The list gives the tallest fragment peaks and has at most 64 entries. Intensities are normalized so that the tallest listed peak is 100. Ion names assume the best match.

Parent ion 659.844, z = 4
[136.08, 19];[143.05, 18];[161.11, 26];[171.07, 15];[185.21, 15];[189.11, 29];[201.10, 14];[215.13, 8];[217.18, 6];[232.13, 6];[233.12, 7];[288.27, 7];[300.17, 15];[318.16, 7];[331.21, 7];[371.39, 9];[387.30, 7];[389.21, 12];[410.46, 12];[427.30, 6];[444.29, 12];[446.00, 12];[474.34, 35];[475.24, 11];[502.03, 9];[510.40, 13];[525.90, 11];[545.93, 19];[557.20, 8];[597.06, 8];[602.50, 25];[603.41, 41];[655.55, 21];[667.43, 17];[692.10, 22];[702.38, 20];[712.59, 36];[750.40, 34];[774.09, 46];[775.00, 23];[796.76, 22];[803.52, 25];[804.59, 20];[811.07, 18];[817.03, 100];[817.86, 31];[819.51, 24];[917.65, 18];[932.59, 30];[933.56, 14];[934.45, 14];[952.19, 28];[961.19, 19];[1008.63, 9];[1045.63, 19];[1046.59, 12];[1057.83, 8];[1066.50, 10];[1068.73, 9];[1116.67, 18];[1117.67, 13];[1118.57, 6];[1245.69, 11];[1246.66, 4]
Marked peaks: 288.27 (y2+ +LR), 387.30 (y3+ +V), 474.34 (y4+ +S), 603.41 (y5+ +E), 803.52 (y7+ +SL), 932.59 (y8+ +E), 1045.63 (y9+ +L), 1116.67 (y10+ +A), 1245.69 (y11+ +E), 692.10 (y12++ +H), 712.59 (y19+++), 750.40 (y20+++ +L), 774.09 (y21+++ +A), 817.03 (y22+++ +E), 189.11 (b2+ +ST), 318.16 (b3+ +E), 389.21 (b4+ +A), 796.76 (b15++), 917.65 (b17++ +LE), 961.19 (b18++ +S), 171.07 (b2-H2O+), 300.17 (b3-H2O+), 1066.50 (b10-H2O+), 952.19 (b18-H2O++), 1008.63 (b19-H2O++), 161.11 (a2+), 655.55 (p-H2O++++), 475.24 (y4+ 13C), 933.56 (y8+ 13C), 1046.59 (y9+ 13C), 1117.67 (y10+ 13C), 1246.66 (y11+ 13C)
Candidates, best first:
1) STEALPERAEAVHEALESLESVLR, 99%
PTMs: none; Molecular formula: C112H186N32O41; Monoisotopic mass: 2635.3453 Da; Cleavages seen: 15 of 23; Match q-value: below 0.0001; Species: Mus musculus; Measured neutral mass: 2635.347 Da

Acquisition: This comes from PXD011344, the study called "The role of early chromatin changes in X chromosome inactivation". The origin of the sample is Mus musculus. Experimental condition: strain: TX1072 female embryonic stem cell line or derived clone; material: embryonic stem cell nuclear extract; extract: anti-FLAG immunoprecipitation, on-bead digest. Protease for the digest: trypsin. MS2 spectra: HCD, acquired on Orbitrap Fusion. MS2 resolution: low (0.5 m/z tolerance).